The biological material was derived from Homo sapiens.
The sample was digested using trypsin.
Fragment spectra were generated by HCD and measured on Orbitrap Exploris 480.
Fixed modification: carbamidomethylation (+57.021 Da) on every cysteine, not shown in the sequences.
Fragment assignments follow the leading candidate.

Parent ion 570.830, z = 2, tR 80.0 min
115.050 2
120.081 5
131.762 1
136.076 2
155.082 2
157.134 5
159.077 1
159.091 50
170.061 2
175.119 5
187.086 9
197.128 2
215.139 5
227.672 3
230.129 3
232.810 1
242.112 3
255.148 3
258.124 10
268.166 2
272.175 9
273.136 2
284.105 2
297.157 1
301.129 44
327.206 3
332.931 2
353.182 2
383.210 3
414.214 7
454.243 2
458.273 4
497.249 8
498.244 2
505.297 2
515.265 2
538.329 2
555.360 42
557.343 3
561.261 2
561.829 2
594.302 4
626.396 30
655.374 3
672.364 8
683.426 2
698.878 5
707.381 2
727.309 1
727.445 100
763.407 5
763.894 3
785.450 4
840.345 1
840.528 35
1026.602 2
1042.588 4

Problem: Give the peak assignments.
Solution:
m/z 175.119: y1 +R
m/z 555.360: y5
m/z 626.396: y6 +A
m/z 727.445: y7 +T
m/z 840.528: y8 +I
m/z 1026.602: y9 +W
m/z 115.050: b1 +(+43.01)-A
m/z 301.129: b2 +W
m/z 414.214: b3 +I
m/z 515.265: b4 +T
m/z 538.329: y5-NH3
m/z 505.297: y9-NH3(2+)
m/z 497.249: b4-H2O
m/z 273.136: a2
m/z 561.829: parent-H2O(2+)
m/z 197.128: internal PV
m/z 215.139: internal IT
m/z 268.166: internal APV
m/z 159.091: Imm-W

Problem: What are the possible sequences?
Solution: (+43.01)-AWITAPVALR
Probability correct: 85%

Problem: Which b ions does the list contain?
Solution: b1, b2, b3 and b4.

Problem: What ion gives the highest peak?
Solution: m/z 727.445 represents y7, namely the last 7 residues (TAPVALR), charge 1+.

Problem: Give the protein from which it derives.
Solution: Desmoglein-2 (DSG2, Q14126), residues 50 to 59.